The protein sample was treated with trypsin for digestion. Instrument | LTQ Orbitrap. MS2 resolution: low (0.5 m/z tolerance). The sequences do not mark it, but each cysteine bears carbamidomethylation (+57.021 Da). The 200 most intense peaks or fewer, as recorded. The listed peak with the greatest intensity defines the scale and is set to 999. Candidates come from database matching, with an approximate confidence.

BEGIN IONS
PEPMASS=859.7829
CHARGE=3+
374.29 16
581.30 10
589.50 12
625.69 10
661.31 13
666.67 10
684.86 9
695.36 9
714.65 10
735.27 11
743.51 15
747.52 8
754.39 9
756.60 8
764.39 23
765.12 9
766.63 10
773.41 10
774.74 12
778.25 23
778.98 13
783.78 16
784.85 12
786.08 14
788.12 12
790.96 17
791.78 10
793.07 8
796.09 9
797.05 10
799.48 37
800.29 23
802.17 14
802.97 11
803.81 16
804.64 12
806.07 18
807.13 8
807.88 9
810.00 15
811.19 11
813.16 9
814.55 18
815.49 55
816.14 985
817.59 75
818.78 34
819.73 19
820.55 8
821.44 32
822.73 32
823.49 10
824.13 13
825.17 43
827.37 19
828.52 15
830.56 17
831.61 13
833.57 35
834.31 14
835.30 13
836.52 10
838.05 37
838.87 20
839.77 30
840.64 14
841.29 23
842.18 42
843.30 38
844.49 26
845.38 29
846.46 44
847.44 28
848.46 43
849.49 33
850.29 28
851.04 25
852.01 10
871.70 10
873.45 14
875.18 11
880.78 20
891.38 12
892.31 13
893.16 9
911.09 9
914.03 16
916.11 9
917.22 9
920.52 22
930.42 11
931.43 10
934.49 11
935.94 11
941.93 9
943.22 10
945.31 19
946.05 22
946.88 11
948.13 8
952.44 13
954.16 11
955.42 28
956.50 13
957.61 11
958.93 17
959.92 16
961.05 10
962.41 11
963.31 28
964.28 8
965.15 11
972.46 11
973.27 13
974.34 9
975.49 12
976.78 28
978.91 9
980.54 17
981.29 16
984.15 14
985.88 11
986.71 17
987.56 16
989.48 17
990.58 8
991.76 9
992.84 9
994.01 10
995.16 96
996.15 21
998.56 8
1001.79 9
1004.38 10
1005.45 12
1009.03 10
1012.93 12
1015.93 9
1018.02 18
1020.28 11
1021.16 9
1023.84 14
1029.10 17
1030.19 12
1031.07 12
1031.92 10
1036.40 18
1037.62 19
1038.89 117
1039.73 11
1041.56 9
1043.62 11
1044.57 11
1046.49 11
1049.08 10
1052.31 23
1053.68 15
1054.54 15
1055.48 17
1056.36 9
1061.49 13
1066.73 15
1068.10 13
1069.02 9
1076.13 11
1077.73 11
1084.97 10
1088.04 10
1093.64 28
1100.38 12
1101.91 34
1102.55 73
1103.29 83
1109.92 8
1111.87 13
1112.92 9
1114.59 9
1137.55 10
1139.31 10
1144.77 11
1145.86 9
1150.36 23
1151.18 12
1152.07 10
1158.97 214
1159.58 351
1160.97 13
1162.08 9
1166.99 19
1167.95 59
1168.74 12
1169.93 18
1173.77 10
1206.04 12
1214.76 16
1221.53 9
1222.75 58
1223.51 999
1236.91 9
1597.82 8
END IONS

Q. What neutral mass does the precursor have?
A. It comes to 2576.327 Da, via (m/z − 1.00728) × 3.

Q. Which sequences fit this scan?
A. LNYIEGTKM[Oxidation]LAAYLYEVSQLKN
Conf.: 0.99
Other candidates: none

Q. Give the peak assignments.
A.
ion	m/z
b21^3+	816.14
y7	817.59
y7 isotope	818.78
b17^2+	995.16
b18^2+	1038.89
y9	1093.64
b19^2+	1102.55
b20^2+	1159.58
b21^2+	1223.51